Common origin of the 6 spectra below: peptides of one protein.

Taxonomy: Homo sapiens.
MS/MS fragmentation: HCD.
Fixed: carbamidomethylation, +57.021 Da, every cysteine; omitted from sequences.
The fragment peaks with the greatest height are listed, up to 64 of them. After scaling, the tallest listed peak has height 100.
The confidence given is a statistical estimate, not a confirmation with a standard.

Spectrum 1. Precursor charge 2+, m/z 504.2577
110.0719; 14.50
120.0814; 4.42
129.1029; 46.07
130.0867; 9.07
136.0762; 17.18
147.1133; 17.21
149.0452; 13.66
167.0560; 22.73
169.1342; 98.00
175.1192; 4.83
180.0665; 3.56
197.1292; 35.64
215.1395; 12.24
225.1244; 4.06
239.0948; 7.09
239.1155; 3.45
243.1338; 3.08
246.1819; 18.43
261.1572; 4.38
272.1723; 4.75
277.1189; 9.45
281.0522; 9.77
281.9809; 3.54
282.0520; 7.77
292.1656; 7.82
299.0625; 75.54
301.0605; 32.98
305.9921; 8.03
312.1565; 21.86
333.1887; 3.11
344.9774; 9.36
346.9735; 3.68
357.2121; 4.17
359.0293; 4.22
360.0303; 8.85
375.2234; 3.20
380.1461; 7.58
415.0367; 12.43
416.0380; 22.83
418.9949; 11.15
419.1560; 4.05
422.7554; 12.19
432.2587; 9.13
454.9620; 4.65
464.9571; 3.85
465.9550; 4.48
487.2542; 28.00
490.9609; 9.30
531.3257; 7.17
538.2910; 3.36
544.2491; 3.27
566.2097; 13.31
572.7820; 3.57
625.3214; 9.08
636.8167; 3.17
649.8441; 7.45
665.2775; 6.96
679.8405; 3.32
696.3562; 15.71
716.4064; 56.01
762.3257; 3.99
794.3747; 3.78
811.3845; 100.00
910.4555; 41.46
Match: PVDASYEVK
Match confidence: confident, 99%
Next best: n/a
Assignments:
110.0719; 14.50 unassigned
120.0814; 4.42 unassigned
129.1029; 46.07 y1-H2O
130.0867; 9.07 y1-NH3
136.0762; 17.18 imm(Y)
147.1133; 17.21 y1
149.0452; 13.66 unassigned
167.0560; 22.73 unassigned
169.1342; 98.00 a2
175.1192; 4.83 unassigned
180.0665; 3.56 unassigned
197.1292; 35.64 b2
215.1395; 12.24 unassigned
225.1244; 4.06 unassigned
239.0948; 7.09 unassigned
239.1155; 3.45 unassigned
243.1338; 3.08 unassigned
246.1819; 18.43 y2
261.1572; 4.38 unassigned
272.1723; 4.75 unassigned
277.1189; 9.45 unassigned
281.0522; 9.77 unassigned
281.9809; 3.54 unassigned
282.0520; 7.77 unassigned
292.1656; 7.82 unassigned
299.0625; 75.54 unassigned
301.0605; 32.98 unassigned
305.9921; 8.03 unassigned
312.1565; 21.86 b3
333.1887; 3.11 unassigned
344.9774; 9.36 unassigned
346.9735; 3.68 unassigned
357.2121; 4.17 y3-H2O
359.0293; 4.22 unassigned
360.0303; 8.85 unassigned
375.2234; 3.20 y3
380.1461; 7.58 internal SYE
415.0367; 12.43 unassigned
416.0380; 22.83 unassigned
418.9949; 11.15 unassigned
419.1560; 4.05 unassigned
422.7554; 12.19 unassigned
432.2587; 9.13 unassigned
454.9620; 4.65 unassigned
464.9571; 3.85 unassigned
465.9550; 4.48 unassigned
487.2542; 28.00 unassigned
490.9609; 9.30 unassigned
531.3257; 7.17 unassigned
538.2910; 3.36 y4
544.2491; 3.27 unassigned
566.2097; 13.31 unassigned
572.7820; 3.57 unassigned
625.3214; 9.08 y5
636.8167; 3.17 unassigned
649.8441; 7.45 unassigned
665.2775; 6.96 unassigned
679.8405; 3.32 unassigned
696.3562; 15.71 y6
716.4064; 56.01 unassigned
762.3257; 3.99 b7
794.3747; 3.78 unassigned
811.3845; 100.00 y7
910.4555; 41.46 y8

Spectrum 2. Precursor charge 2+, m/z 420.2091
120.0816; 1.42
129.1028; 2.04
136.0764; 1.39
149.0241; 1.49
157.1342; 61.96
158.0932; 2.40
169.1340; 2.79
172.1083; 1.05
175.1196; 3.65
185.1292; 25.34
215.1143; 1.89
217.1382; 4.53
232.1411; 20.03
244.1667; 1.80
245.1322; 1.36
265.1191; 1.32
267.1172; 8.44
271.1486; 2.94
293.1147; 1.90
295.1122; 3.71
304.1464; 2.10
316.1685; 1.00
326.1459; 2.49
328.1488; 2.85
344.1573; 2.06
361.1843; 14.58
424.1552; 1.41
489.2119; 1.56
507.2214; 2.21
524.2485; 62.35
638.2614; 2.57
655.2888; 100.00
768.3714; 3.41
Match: ALMYEGR
Match confidence: confident, 99%
Next best: n/a
Assignments:
120.0816; 1.42 unassigned
129.1028; 2.04 unassigned
136.0764; 1.39 imm(Y)
149.0241; 1.49 unassigned
157.1342; 61.96 a2
158.0932; 2.40 y1-NH3
169.1340; 2.79 unassigned
172.1083; 1.05 unassigned
175.1196; 3.65 y1
185.1292; 25.34 b2
215.1143; 1.89 y2-NH3
217.1382; 4.53 internal LM-CO
232.1411; 20.03 y2
244.1667; 1.80 unassigned
245.1322; 1.36 internal LM
265.1191; 1.32 internal YE-CO
267.1172; 8.44 internal MY-CO
271.1486; 2.94 unassigned
293.1147; 1.90 internal YE
295.1122; 3.71 internal MY
304.1464; 2.10 unassigned
316.1685; 1.00 b3
326.1459; 2.49 unassigned
328.1488; 2.85 y5++
344.1573; 2.06 y3-NH3
361.1843; 14.58 y3
424.1552; 1.41 internal MYE
489.2119; 1.56 unassigned
507.2214; 2.21 y4-NH3
524.2485; 62.35 y4
638.2614; 2.57 y5-NH3
655.2888; 100.00 y5
768.3714; 3.41 y6

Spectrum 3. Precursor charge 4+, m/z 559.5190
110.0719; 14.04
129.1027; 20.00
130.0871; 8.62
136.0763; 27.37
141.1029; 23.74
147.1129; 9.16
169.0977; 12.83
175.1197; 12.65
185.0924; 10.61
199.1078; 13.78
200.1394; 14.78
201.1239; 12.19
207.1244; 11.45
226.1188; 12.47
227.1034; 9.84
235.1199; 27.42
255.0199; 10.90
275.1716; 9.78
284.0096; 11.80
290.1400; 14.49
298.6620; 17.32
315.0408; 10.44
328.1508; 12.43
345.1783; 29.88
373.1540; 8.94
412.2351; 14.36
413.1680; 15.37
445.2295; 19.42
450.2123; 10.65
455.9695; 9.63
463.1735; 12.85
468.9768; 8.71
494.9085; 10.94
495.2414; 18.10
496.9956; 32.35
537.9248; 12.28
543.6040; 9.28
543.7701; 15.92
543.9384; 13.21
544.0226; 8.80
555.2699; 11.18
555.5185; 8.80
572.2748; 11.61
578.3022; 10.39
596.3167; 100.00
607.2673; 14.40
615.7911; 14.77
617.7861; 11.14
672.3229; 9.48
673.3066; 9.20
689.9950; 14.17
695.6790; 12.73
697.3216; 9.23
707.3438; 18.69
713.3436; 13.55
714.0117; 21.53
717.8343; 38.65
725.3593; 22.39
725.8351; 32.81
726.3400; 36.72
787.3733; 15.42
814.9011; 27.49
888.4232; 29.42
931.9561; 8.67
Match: PAGM[Oxidation]PHPETGKDLYEPSHGAK
Match confidence: confident, 99%
Next best: n/a
Assignments:
110.0719; 14.04 imm(H)
129.1027; 20.00 y1-H2O
130.0871; 8.62 y1-NH3
136.0763; 27.37 imm(Y)
141.1029; 23.74 a2
147.1129; 9.16 y1
169.0977; 12.83 b2
175.1197; 12.65 unassigned
185.0924; 10.61 internal PS
199.1078; 13.78 internal PE-CO
200.1394; 14.78 y2-H2O
201.1239; 12.19 y2-NH3
207.1244; 11.45 internal PH-CO
226.1188; 12.47 b3
227.1034; 9.84 internal PE
235.1199; 27.42 internal PH
255.0199; 10.90 unassigned
275.1716; 9.78 y3
284.0096; 11.80 unassigned
290.1400; 14.49 unassigned
298.6620; 17.32 y6++
315.0408; 10.44 unassigned
328.1508; 12.43 internal PET
345.1783; 29.88 unassigned
373.1540; 8.94 b4
412.2351; 14.36 y4
413.1680; 15.37 unassigned
445.2295; 19.42 unassigned
450.2123; 10.65 internal PSHGA
455.9695; 9.63 unassigned
463.1735; 12.85 unassigned
468.9768; 8.71 unassigned
494.9085; 10.94 unassigned
495.2414; 18.10 unassigned
496.9956; 32.35 unassigned
537.9248; 12.28 unassigned
543.6040; 9.28 y15+++
543.7701; 15.92 unassigned
543.9384; 13.21 y15+++ isotope
544.0226; 8.80 unassigned
555.2699; 11.18 unassigned
555.5185; 8.80 unassigned
572.2748; 11.61 unassigned
578.3022; 10.39 y6-H2O
596.3167; 100.00 y6
607.2673; 14.40 b6
615.7911; 14.77 unassigned
617.7861; 11.14 b12++
672.3229; 9.48 unassigned
673.3066; 9.20 b19+++
689.9950; 14.17 unassigned
695.6790; 12.73 unassigned
697.3216; 9.23 unassigned
707.3438; 18.69 y7-H2O
713.3436; 13.55 y20+++
714.0117; 21.53 unassigned
717.8343; 38.65 unassigned
725.3593; 22.39 y7
725.8351; 32.81 unassigned
726.3400; 36.72 unassigned
787.3733; 15.42 unassigned
814.9011; 27.49 y15++
888.4232; 29.42 y8
931.9561; 8.67 y17++

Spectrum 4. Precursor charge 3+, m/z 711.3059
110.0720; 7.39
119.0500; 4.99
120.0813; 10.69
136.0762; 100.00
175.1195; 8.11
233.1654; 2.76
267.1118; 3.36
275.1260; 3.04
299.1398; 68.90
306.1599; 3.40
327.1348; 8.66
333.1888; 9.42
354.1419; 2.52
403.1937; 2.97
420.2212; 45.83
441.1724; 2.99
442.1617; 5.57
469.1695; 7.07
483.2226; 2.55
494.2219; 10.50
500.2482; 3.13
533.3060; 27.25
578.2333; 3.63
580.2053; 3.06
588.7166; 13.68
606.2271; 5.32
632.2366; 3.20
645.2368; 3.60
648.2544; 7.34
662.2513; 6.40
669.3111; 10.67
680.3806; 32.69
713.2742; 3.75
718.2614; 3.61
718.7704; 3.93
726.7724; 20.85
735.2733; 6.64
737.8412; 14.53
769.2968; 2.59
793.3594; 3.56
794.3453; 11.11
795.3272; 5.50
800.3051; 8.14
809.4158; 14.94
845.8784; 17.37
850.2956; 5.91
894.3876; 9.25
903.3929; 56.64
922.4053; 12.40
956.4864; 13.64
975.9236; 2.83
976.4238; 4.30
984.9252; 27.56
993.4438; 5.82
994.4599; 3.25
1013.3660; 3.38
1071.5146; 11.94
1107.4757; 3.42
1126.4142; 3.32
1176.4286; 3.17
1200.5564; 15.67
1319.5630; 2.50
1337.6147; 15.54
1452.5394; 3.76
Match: YYDSEHHEDFEFISGTR
Match confidence: confident, 99%
Next best: n/a
Assignments:
110.0720; 7.39 imm(H)
119.0500; 4.99 unassigned
120.0813; 10.69 imm(F)
136.0762; 100.00 imm(Y)
175.1195; 8.11 y1
233.1654; 2.76 unassigned
267.1118; 3.36 internal EH
275.1260; 3.04 internal HH
299.1398; 68.90 a2
306.1599; 3.40 unassigned
327.1348; 8.66 b2
333.1888; 9.42 y3
354.1419; 2.52 internal SEH
403.1937; 2.97 y4-NH3
420.2212; 45.83 y4
441.1724; 2.99 unassigned
442.1617; 5.57 b3
469.1695; 7.07 internal DSEH
483.2226; 2.55 unassigned
494.2219; 10.50 unassigned
500.2482; 3.13 unassigned
533.3060; 27.25 y5
578.2333; 3.63 unassigned
580.2053; 3.06 unassigned
588.7166; 13.68 b9++
606.2271; 5.32 unassigned
632.2366; 3.20 unassigned
645.2368; 3.60 unassigned
648.2544; 7.34 unassigned
662.2513; 6.40 b10++
669.3111; 10.67 y11++
680.3806; 32.69 y6
713.2742; 3.75 unassigned
718.2614; 3.61 unassigned
718.7704; 3.93 unassigned
726.7724; 20.85 b11++
735.2733; 6.64 unassigned
737.8412; 14.53 y12++
769.2968; 2.59 unassigned
793.3594; 3.56 y13-H2O++
794.3453; 11.11 unassigned
795.3272; 5.50 unassigned
800.3051; 8.14 b12++
809.4158; 14.94 y7
845.8784; 17.37 y14++
850.2956; 5.91 unassigned
894.3876; 9.25 y15-H2O++
903.3929; 56.64 y15++
922.4053; 12.40 unassigned
956.4864; 13.64 y8
975.9236; 2.83 y16-H2O++
976.4238; 4.30 y16-H2O++ isotope
984.9252; 27.56 y16++
993.4438; 5.82 unassigned
994.4599; 3.25 unassigned
1013.3660; 3.38 unassigned
1071.5146; 11.94 y9
1107.4757; 3.42 unassigned
1126.4142; 3.32 unassigned
1176.4286; 3.17 b9
1200.5564; 15.67 y10
1319.5630; 2.50 unassigned
1337.6147; 15.54 y11
1452.5394; 3.76 b11

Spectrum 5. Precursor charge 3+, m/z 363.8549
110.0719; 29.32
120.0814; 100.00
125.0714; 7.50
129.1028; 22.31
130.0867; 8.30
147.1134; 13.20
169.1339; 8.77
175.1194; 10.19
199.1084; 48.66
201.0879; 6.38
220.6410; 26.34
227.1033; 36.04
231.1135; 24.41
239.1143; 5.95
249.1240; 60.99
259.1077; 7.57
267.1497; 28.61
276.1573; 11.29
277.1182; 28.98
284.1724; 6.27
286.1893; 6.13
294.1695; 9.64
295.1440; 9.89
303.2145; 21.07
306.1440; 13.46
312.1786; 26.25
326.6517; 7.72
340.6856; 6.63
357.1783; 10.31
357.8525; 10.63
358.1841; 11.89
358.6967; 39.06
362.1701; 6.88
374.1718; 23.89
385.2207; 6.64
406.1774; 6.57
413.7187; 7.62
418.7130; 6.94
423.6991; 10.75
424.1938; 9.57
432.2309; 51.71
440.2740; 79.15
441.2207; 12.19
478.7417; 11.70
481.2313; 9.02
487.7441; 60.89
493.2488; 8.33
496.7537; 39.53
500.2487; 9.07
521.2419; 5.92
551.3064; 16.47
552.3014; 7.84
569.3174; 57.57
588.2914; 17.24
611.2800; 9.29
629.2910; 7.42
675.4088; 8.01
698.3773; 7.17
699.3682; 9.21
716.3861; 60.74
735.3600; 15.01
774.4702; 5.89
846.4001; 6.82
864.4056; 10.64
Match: PEFFEHRK
Match confidence: confident, 99%
Next best: n/a
Assignments:
110.0719; 29.32 imm(H)
120.0814; 100.00 imm(F)
125.0714; 7.50 unassigned
129.1028; 22.31 y1-H2O
130.0867; 8.30 y1-NH3
147.1134; 13.20 y1
169.1339; 8.77 unassigned
175.1194; 10.19 unassigned
199.1084; 48.66 a2
201.0879; 6.38 unassigned
220.6410; 26.34 y3++
227.1033; 36.04 b2
231.1135; 24.41 unassigned
239.1143; 5.95 unassigned
249.1240; 60.99 internal EF-CO
259.1077; 7.57 internal EF-H2O
267.1497; 28.61 internal FF-CO
276.1573; 11.29 y4-H2O++
277.1182; 28.98 internal EF
284.1724; 6.27 unassigned
286.1893; 6.13 y2-NH3
294.1695; 9.64 internal HR
295.1440; 9.89 internal FF
303.2145; 21.07 y2
306.1440; 13.46 unassigned
312.1786; 26.25 unassigned
326.6517; 7.72 unassigned
340.6856; 6.63 unassigned
357.1783; 10.31 unassigned
357.8525; 10.63 prec-H2O+++
358.1841; 11.89 prec-H2O+++ isotope
358.6967; 39.06 y5++
362.1701; 6.88 unassigned
374.1718; 23.89 b3
385.2207; 6.64 unassigned
406.1774; 6.57 unassigned
413.7187; 7.62 unassigned
418.7130; 6.94 unassigned
423.6991; 10.75 unassigned
424.1938; 9.57 unassigned
432.2309; 51.71 y6++
440.2740; 79.15 y3
441.2207; 12.19 unassigned
478.7417; 11.70 unassigned
481.2313; 9.02 unassigned
487.7441; 60.89 y7-H2O++
493.2488; 8.33 a4
496.7537; 39.53 y7++
500.2487; 9.07 unassigned
521.2419; 5.92 b4
551.3064; 16.47 y4-H2O
552.3014; 7.84 unassigned
569.3174; 57.57 y4
588.2914; 17.24 unassigned
611.2800; 9.29 unassigned
629.2910; 7.42 unassigned
675.4088; 8.01 unassigned
698.3773; 7.17 y5-H2O
699.3682; 9.21 unassigned
716.3861; 60.74 y5
735.3600; 15.01 unassigned
774.4702; 5.89 unassigned
846.4001; 6.82 unassigned
864.4056; 10.64 unassigned

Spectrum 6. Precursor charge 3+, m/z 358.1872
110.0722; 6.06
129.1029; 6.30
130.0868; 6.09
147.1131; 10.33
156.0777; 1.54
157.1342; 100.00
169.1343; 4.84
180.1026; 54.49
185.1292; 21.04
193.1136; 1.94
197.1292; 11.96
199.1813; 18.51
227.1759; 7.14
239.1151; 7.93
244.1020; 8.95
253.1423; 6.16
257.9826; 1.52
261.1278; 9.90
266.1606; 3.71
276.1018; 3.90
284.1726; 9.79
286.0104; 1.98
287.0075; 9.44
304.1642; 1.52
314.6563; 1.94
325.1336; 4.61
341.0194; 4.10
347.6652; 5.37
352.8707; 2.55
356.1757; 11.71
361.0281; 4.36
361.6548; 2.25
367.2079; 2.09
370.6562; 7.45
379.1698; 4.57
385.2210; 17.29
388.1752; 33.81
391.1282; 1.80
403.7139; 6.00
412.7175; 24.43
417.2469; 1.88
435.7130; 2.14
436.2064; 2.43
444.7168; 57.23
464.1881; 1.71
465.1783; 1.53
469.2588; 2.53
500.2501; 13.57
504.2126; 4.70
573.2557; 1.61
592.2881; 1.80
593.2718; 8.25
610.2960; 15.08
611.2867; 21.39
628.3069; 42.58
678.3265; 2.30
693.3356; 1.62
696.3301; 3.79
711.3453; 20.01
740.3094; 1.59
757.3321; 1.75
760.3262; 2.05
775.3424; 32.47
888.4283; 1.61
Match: ALLM[Oxidation]QDTHK
Match confidence: confident, 99%
Next best: n/a
Assignments:
110.0722; 6.06 imm(H)
129.1029; 6.30 y1-H2O
130.0868; 6.09 y1-NH3
147.1131; 10.33 y1
156.0777; 1.54 unassigned
157.1342; 100.00 a2
169.1343; 4.84 unassigned
180.1026; 54.49 unassigned
185.1292; 21.04 b2
193.1136; 1.94 y3++
197.1292; 11.96 unassigned
199.1813; 18.51 internal LL-CO
227.1759; 7.14 internal LL
239.1151; 7.93 internal TH
244.1020; 8.95 unassigned
253.1423; 6.16 unassigned
257.9826; 1.52 unassigned
261.1278; 9.90 internal LM[Oxidation]
266.1606; 3.71 y2-H2O
276.1018; 3.90 internal M[Oxidation]Q
284.1726; 9.79 y2
286.0104; 1.98 unassigned
287.0075; 9.44 unassigned
304.1642; 1.52 unassigned
314.6563; 1.94 y5++
325.1336; 4.61 unassigned
341.0194; 4.10 unassigned
347.6652; 5.37 unassigned
352.8707; 2.55 unassigned
356.1757; 11.71 y6-CH4SO++
361.0281; 4.36 unassigned
361.6548; 2.25 unassigned
367.2079; 2.09 y3-H2O
370.6562; 7.45 unassigned
379.1698; 4.57 y6-H2O++
385.2210; 17.29 y3
388.1752; 33.81 y6++
391.1282; 1.80 internal M[Oxidation]QD
403.7139; 6.00 unassigned
412.7175; 24.43 y7-CH4SO++
417.2469; 1.88 unassigned
435.7130; 2.14 y7-H2O++
436.2064; 2.43 y7-NH3++
444.7168; 57.23 y7++
464.1881; 1.71 unassigned
465.1783; 1.53 unassigned
469.2588; 2.53 unassigned
500.2501; 13.57 y4
504.2126; 4.70 internal LM[Oxidation]QD
573.2557; 1.61 unassigned
592.2881; 1.80 unassigned
593.2718; 8.25 unassigned
610.2960; 15.08 y5-H2O
611.2867; 21.39 unassigned
628.3069; 42.58 y5
678.3265; 2.30 unassigned
693.3356; 1.62 unassigned
696.3301; 3.79 unassigned
711.3453; 20.01 y6-CH4SO
740.3094; 1.59 unassigned
757.3321; 1.75 y6-H2O
760.3262; 2.05 unassigned
775.3424; 32.47 y6
888.4283; 1.61 y7

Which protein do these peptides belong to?
Bifunctional 3'-phosphoadenosine 5'-phosphosulfate synthase 1 (PAPSS1, O43252).

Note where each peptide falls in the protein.
PVDASYEVK (227-235), ALMYEGR (327-333), PEFFEHRK (341-348), ALLMQDTHK (429-437), PAGMPHPETGKDLYEPSHGAK (524-544), YYDSEHHEDFEFISGTR (574-590).

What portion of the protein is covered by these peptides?
Covered: 71 of 624 residues = 11%.